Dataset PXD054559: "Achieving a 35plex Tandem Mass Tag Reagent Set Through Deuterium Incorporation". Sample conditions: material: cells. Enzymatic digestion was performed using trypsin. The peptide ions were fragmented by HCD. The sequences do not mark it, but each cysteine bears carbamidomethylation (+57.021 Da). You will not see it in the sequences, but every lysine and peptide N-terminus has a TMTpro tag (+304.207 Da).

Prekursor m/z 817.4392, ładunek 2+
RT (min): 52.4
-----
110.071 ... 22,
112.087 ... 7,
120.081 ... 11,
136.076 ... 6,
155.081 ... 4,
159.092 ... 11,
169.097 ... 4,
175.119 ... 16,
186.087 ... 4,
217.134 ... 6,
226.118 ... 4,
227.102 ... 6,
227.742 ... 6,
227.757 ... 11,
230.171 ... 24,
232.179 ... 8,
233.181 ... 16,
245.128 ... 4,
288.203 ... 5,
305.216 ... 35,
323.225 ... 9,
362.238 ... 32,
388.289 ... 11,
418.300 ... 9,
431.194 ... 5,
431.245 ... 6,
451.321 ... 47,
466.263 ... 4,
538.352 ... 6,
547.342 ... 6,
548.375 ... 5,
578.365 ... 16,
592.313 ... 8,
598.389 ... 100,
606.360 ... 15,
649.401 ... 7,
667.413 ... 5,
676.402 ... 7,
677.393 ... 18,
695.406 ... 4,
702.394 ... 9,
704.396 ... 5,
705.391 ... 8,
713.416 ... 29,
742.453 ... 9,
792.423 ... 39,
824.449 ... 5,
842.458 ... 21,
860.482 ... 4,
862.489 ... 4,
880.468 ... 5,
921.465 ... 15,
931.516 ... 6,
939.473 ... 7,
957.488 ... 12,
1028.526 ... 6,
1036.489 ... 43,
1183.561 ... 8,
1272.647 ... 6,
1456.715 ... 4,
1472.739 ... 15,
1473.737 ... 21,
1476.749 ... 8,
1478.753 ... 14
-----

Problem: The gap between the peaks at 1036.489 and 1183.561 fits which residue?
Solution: Observed difference: 147.072. Matching residue: phenylalanine (F). Residue mass: 147.068.

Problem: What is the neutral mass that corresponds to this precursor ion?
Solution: 1632.864 Da; that is (m/z − 1.00728) times 2.

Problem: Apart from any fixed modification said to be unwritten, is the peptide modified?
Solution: The answer is yes: deamidation on N7.

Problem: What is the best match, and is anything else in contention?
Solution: GPFADEN(deam)FK (confidence 99%)

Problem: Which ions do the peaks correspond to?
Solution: {"120.08": "immonium F", "217.13": "internal PF-CO", "245.13": "internal PF", "305.22": "intact tag", "362.24": "b1", "431.19": "internal PFAD", "451.32": "y1", "578.37": "a3", "598.39": "y2", "606.36": "b3", "649.40": "a4", "677.39": "b4", "695.41": "y3-H2O", "713.42": "y3", "792.42": "b5", "824.45": "y4-H2O", "842.46": "y4", "921.47": "b6", "939.47": "y5-H2O", "957.49": "y5", "1028.53": "y6", "1036.49": "b7", "1183.56": "b8", "1272.65": "y8"}

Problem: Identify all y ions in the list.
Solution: y1, y2, y3, y4, y5, y6 and y8.

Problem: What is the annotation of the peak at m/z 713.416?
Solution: m/z 713.416 corresponds to y3, i.e. the last 3 residues (NFK), charge 1+.

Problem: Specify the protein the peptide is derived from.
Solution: Peptidyl-prolyl cis-trans isomerase H (PPIH, O43447), residues 93 to 101.

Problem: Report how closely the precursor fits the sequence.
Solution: The theoretical value, m/z 817.4395, yields a relative error of -0.4 ppm.